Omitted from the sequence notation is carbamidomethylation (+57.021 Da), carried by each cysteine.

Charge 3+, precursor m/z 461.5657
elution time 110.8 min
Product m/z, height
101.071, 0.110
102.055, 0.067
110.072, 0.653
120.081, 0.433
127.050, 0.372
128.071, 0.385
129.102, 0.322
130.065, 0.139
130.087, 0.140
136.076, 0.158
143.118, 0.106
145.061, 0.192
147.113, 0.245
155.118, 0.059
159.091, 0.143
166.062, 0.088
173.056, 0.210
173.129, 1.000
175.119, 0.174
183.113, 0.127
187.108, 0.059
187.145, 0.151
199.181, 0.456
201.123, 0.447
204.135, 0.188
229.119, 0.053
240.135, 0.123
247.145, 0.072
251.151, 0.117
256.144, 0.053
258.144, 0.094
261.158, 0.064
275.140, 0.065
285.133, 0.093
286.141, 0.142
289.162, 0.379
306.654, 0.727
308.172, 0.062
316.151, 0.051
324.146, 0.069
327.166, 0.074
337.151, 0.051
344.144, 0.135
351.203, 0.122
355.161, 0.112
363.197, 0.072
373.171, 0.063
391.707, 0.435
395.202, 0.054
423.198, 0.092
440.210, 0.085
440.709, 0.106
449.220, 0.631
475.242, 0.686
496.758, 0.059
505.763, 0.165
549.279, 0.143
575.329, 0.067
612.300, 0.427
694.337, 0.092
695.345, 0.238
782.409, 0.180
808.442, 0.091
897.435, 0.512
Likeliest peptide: GDLSLN[Deamidated]GIHWGGR, probability 99%
Molecular formula: C60H91N19O19 | Calculated monoisotopic mass: 1381.6739 Da | Error: +1.0 ppm | Intensity explained: 62% | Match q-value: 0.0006 | Measured neutral mass: 1381.675 Da | Residues the ladder does not order: G1-D2
Interpreted peaks: {"110.07": "Imm-H", "145.06": "a2", "159.09": "Imm-W", "173.06": "b2", "173.13": "internal LS-CO", "175.12": "y1", "183.11": "internal LS-H2O", "201.12": "internal LS", "229.12": "internal DL", "251.15": "internal IH", "258.14": "a3", "286.14": "b3", "289.16": "y3", "306.65": "y5 2+", "308.17": "internal GIH", "316.15": "internal DLS", "324.15": "internal HW", "355.16": "b4-H2O", "363.20": "y6 2+", "373.17": "b4", "391.71": "y7 2+", "423.20": "internal N[Deamidated]GIH", "440.71": "y8-NH3 2+", "449.22": "y8 2+", "475.24": "y4", "505.76": "y9 2+", "549.28": "y10 2+", "612.30": "y5", "782.41": "y7", "897.44": "y8"}

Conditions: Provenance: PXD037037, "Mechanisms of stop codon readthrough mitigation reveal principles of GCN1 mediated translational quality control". The study covers Caenorhabditis elegans and Homo sapiens. Protease: trypsin. The spectra come from Q Exactive HF, and fragmentation was by HCD.